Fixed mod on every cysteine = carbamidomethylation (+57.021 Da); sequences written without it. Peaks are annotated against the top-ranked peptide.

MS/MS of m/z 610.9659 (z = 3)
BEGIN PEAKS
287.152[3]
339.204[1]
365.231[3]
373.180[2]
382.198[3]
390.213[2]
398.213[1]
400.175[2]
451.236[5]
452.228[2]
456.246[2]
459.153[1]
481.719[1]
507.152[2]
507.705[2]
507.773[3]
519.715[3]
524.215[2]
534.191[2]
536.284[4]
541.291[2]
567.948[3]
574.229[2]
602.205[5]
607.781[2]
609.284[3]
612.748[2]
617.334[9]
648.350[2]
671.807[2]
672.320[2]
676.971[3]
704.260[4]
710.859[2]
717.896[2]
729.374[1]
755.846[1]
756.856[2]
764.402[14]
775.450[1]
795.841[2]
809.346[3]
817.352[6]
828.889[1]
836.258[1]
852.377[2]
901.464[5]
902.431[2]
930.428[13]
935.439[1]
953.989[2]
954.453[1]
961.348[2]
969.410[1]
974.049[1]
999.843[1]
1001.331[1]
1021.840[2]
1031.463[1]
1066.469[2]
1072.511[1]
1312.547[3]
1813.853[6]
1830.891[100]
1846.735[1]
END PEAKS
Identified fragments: 373.180 y3-NH3 | 390.213 y3 | 398.213 LHF internal | 400.175 b6-H2O++ | 451.236 y7++ | 507.773 y8++ | 567.948 y13+++ | 607.781 b9++ | 617.334 y5 | 671.807 b10++ | 704.260 b5 | 755.846 b12-H2O++ | 764.402 y6 | 817.352 b6 | 828.889 b13++ | 901.464 y7 | 902.431 a7 | 930.428 b7 | 1830.891 precursor
ID: ERCEELLHFQVSQR
Match confidence: 99%
Molecular formula: C77H123N25O25S | Theoretical neutral mass: 1829.8843 Da | Mass error: -4.6 ppm | Explained intensity: 65% | Backbone bonds with an ion: 9 of 13 | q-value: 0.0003 | Protein: NF-kappa-B essential modulator (Ikbkg, O88522) | Protein positions: 74-87 | Species: Mus musculus | Observed mass: 1829.876 Da | Residues the ladder does not order: R2-E5, S12-Q13

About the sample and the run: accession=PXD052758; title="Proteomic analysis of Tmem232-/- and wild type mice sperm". Source organism: Mus musculus. The sample: material: sperm from caudal epididymis; time: 8 weeks old; multiplexed genotypes: Tmem232 knockout and wild type. The protease used was trypsin. MS instrument: timsTOF Pro. These are deconvoluted peaks, so an ion of higher charge, the precursor included, can appear at its 1+ m/z.